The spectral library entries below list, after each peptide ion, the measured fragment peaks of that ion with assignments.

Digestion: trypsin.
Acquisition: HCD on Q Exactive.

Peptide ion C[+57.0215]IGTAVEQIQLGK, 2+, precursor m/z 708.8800
101.071 146 immonium Q
102.055 43 immonium E
110.072 67
120.081 176
129.102 636 y1-H2O
130.086 69 y1-NH3
133.042 74 a1
136.075 266
141.065 41
141.101 41
143.117 134
147.112 75 y1
155.117 75
159.077 56
159.091 129
159.112 50
161.037 54
171.113 41
173.128 53
175.118 157
183.113 75
193.097 70
197.129 49
200.138 186
201.105 56
201.123 62
204.134 130 y2
215.138 40
228.133 72
229.100 58
242.149 43
246.126 999 a2
249.159 64
274.120 166 b2
283.140 47
301.185 42
313.185 65
317.218 56 y3
325.187 39
331.139 50 b3
342.130 128
358.208 335
360.138 60
427.215 41
444.239 44
445.278 43 y4
449.182 68
478.214 50
493.208 44
558.363 51 y5
614.393 42
643.338 47
681.354 49
699.371 62
726.425 76
802.411 58
815.460 159 y7
914.520 138 y8
915.502 43
985.562 126 y9
991.515 63
1034.495 48
1143.628 244 y11
1216.627 57
Chance of being right: 99%

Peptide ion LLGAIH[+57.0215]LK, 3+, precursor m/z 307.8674
101.060 83
101.071 547
109.065 64
111.044 62
113.060 84
115.075 74
120.080 77
123.080 66
127.075 49
129.055 48
129.066 211
129.102 282 y1-H2O
130.086 220 y1-NH3
143.117 141
147.112 246 y1
151.076 53
157.133 220
167.071 85
167.092 999
169.085 142
171.112 215
174.004 69
175.118 231
185.080 220
199.049 198
199.180 835 a2
209.117 49
217.060 501
223.082 144
226.115 144
227.091 49
227.174 133 b2
234.025 170
242.148 52 internal LGA
244.127 64
249.031 146
255.122 123
260.197 76 y2
273.097 49
273.132 64
274.187 58
280.176 270
284.185 145 y4^2+
290.178 74
319.702 244 y5^2+
326.181 67
348.213 214 y6^2+
379.208 186 internal AIH[+57.0215]
387.270 524
408.235 200
421.258 246 internal IH[+57.0215]L
436.227 551 internal GAIH[+57.0215]
437.238 78
439.267 61
454.276 800 y3
500.353 291
521.318 233
549.309 281
550.321 78
567.365 506 y4
568.360 74
638.392 204 y5
639.406 57
695.420 887 y6
Chance of being right: 90%